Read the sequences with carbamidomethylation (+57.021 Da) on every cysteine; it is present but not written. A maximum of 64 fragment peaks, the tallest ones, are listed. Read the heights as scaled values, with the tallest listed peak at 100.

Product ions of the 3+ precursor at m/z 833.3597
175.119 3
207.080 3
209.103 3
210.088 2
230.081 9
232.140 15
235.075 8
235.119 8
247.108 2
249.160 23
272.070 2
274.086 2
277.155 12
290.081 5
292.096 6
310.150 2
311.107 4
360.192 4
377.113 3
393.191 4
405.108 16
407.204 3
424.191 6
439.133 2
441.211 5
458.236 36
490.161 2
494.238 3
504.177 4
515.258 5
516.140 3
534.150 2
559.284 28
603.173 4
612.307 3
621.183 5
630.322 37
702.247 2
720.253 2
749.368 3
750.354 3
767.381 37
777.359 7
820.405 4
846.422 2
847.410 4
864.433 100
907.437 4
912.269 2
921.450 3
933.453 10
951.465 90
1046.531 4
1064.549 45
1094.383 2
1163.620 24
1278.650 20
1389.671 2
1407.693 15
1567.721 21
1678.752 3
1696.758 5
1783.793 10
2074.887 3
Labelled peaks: 175.12 (y1); 207.08 (int M[+15.9949]S-28); 209.10 (int HA); 232.14 (y2); 235.08 (int M[+15.9949]S); 235.12 (int PH); 249.16 (a2); 272.07 (int EC-18); 274.09 (int M[+15.9949]SG-18); 277.16 (b2); 290.08 (int EC); 292.10 (int M[+15.9949]SG); 310.15 (int HAT); 311.11 (int YM[+15.9949]); 360.19 (b3-64); 377.11 (int SEC); 393.19 (int SPHA); 405.11 (int CED); 407.20 (int PHAT); 424.19 (b3); 439.13 (int M[+15.9949]SGM[+15.9949]); 441.21 (y4-17); 458.24 (y4); 504.18 (int CEDV); 534.15 (int ECED); 559.28 (y5); 612.31 (y6-18); 630.32 (y6); 749.37 (y7-18); 750.35 (y7-17); 767.38 (y7); 846.42 (y8-18); 847.41 (y8-17); 864.43 (y8); 933.45 (y9-18); 951.47 (y9); 1046.53 (y10-18); 1064.55 (y10); 1163.62 (y11); 1278.65 (y12); 1389.67 (y13-18); 1407.69 (y13); 1567.72 (y14); 1678.75 (y15-18); 1696.76 (y15); 1783.79 (y16); 2074.89 (y19)
Ranking:
#1 LYM[+15.9949]SGM[+15.9949]SECEDVISPHATPEGR (prob. 99%)
Molecular formula: C102H160N28O39S3
Intensity explained: 91%

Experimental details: Sample details: organism: Cuerna striata; material: spermatostyles (pooled from several males); extract: SDS-PAGE gel slice, in-gel tryptic digest; fraction: gel slice 2. Digested with trypsin. The mass spectrometer was Orbitrap Fusion Lumos.